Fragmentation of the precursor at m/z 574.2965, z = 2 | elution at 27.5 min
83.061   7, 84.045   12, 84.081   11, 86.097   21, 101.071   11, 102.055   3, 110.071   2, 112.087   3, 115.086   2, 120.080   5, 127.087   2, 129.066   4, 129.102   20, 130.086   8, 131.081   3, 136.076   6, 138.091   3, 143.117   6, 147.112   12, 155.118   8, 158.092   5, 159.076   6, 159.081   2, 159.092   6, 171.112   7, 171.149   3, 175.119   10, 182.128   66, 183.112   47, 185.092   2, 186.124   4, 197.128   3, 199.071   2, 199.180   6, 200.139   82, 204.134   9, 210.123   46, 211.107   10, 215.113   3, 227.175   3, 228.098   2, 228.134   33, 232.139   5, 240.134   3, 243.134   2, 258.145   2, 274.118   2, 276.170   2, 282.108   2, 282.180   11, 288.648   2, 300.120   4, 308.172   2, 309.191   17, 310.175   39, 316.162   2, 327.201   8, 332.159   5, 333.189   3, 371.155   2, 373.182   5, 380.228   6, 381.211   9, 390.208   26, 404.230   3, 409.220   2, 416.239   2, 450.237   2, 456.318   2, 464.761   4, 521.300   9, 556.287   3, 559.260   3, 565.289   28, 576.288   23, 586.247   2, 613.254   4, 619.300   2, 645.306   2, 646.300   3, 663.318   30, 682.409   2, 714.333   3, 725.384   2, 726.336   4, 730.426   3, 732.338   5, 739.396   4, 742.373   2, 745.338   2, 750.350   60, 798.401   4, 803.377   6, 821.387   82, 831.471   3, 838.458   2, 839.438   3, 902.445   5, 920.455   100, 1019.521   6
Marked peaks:
175.12: y1 +R
232.14: y2 +G
333.19: y3 +T
390.21: y4 +G
576.29: y5 +W
288.65: y5++
663.32: y6 +S
750.35: y7 +S
821.39: y8 +A
920.46: y9 +V
1019.52: y10 +V
228.13: b2 +QV
327.20: b3 +V
158.09: y1-NH3
215.11: y2-NH3
316.16: y3-NH3
373.18: y4-NH3
559.26: y5-NH3
645.31: y6-H2O
732.34: y7-H2O
803.38: y8-H2O
902.45: y9-H2O
210.12: b2-H2O
211.11: b2-NH3
309.19: b3-H2O
310.18: b3-NH3
380.23: b4-H2O
381.21: b4-NH3
101.07: a1
200.14: a2
565.29: parent-H2O++
131.08: int. AS-CO
143.12: int. VA-CO
159.08: int. AS
171.11: int. VA
240.13: int. VAS-H2O
258.15: int. VAS
274.12: int. SW
84.05: Imm-Q-NH3
112.09: Imm-R-NH3
159.09: Imm-W
Possible peptides:
#1 QVVASSWGTGR 99%
Modifications: none | Elemental formula: C49H78N16O16 | Theoretical neutral mass: 1146.5782 Da | Error: +0.2 ppm | Matched intensity: 66% | Backbone bonds with an ion: 10 of 10 | Order not fixed by the main ion series: none

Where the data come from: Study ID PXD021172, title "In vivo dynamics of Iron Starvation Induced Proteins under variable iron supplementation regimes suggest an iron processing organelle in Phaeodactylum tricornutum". Sample source (organism): Phaeodactylum tricornutum. Sample details: material: cells. The proteins underwent trypsin digestion. Which instrument? Q Exactive Plus.